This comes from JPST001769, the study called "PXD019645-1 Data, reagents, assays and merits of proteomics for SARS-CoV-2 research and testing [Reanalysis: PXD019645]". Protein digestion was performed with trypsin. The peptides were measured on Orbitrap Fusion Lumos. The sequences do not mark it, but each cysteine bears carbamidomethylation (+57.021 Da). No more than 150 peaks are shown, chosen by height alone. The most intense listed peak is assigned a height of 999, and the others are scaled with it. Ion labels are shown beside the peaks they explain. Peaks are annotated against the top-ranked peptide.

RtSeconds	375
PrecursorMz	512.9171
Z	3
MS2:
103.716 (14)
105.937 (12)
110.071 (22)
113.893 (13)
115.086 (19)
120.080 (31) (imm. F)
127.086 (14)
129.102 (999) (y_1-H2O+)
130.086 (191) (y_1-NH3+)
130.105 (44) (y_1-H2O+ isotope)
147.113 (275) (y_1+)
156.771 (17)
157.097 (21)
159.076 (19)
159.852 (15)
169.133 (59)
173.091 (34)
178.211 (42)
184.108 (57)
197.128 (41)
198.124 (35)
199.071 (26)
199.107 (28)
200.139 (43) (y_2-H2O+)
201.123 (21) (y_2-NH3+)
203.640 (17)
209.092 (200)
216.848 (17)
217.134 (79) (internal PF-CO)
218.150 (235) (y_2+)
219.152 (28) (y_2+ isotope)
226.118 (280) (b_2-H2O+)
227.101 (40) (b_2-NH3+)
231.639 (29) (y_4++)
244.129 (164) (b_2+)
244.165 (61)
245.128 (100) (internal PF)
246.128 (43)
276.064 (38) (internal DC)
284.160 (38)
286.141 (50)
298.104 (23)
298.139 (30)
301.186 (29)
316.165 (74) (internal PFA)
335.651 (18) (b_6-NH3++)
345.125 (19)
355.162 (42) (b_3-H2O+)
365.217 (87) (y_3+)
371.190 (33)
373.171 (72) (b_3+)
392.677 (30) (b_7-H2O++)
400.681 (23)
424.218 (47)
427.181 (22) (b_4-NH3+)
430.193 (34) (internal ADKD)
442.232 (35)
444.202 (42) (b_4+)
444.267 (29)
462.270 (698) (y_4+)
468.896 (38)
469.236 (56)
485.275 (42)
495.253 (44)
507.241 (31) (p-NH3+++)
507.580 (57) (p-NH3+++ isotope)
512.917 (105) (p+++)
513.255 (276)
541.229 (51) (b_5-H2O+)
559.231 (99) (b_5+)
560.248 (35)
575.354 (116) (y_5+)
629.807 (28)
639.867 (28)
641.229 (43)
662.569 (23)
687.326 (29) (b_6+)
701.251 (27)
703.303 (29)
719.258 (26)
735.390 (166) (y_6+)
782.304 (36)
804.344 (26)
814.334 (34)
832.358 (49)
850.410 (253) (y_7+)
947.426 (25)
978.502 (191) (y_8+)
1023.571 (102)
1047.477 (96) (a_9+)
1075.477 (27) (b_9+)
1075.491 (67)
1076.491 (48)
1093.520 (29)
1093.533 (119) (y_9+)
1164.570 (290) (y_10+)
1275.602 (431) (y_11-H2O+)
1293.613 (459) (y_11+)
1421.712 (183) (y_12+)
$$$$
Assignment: DKEADKDCLPFAK - 0.99
Modifications: only the fixed ones
Elemental formula: C66H105N17O23S
Intensity explained: 74%
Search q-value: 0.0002
Precursor neutral mass: 1535.729 Da